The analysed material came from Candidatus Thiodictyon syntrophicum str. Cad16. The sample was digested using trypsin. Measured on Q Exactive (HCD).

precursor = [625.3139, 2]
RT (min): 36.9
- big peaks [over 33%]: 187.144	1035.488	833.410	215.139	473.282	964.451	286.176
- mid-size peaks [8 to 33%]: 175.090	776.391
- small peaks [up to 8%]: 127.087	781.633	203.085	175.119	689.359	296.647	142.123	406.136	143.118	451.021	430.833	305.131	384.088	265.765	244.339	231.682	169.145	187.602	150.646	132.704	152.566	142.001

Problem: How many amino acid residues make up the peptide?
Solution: The peptide is 12 residues long.

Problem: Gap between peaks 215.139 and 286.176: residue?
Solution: Between the peaks lies a gap of 71.037, matching alanine (A), for which the residue mass is 71.037.

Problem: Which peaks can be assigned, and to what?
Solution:
175.090  int(AM-CO)
175.119  y1
187.144  a2
203.085  int(AM)
215.139  b2
286.176  b3
473.282  y4
689.359  y6
776.391  y7
833.410  y8
964.451  y9
1035.488  y10

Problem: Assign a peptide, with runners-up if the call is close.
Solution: TIAMGSTDGLQR, 0.99